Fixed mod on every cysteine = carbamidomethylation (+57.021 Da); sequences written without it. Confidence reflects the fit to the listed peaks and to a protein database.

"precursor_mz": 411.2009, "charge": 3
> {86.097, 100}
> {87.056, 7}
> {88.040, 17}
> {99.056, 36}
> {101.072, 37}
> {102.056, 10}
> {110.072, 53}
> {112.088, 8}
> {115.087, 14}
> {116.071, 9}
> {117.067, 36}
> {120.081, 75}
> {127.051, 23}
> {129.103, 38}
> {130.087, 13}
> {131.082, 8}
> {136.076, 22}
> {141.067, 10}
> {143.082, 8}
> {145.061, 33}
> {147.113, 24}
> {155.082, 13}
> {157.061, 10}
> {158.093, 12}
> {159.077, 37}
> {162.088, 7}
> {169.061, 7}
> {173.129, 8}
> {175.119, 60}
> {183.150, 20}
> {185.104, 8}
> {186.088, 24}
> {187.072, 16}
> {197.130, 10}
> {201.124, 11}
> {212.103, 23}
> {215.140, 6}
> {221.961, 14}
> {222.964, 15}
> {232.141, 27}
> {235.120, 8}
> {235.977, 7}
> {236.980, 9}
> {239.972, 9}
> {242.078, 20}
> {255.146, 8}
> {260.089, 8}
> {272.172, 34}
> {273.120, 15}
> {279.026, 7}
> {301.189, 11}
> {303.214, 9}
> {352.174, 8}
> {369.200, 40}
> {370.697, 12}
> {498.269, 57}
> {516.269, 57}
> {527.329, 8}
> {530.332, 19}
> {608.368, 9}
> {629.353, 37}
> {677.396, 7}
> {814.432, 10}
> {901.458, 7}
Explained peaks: 175.119 -> y1; 232.141 -> y2; 369.200 -> y3; 185.104 -> y3++; 516.269 -> y4; 629.353 -> y5; 814.432 -> y7; 901.458 -> y8; 145.061 -> b2; 260.089 -> b3; 158.093 -> y1-NH3; 352.174 -> y3-NH3; 370.697 -> y6-NH3++; 127.051 -> b2-H2O; 242.078 -> b3-H2O; 117.067 -> a2; 131.082 -> internal-AS-CO; 141.067 -> internal-AS-H2O; 159.077 -> internal-AS; 186.088 -> internal-GQ; 187.072 -> internal-DA; 273.120 -> internal-SGQ; 86.097 -> imm. L/I; 88.040 -> imm. D; 101.072 -> imm. Q; 110.072 -> imm. H; 112.088 -> imm. R-NH3; 120.081 -> imm. F
Peptide call: GSDASGQLFHGR (firm)
Modifications: none
Chemical formula: C51H78N18O18
Error: +5.4 ppm
Matched intensity: 60%
Cleavages seen: 9 of 11
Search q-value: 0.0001
Protein's organism: Homo sapiens
Residues whose order the peaks leave open: G1-S2, G6-Q7

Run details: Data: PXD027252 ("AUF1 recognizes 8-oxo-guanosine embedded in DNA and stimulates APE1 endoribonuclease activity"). Sampled organism(s): Homo sapiens. Conditions of this sample: treatment: bait: dsDNA with 8-oxo-riboG. Protein digestion was performed with trypsin. Spectra were acquired by HCD fragmentation; the instrument was Q Exactive.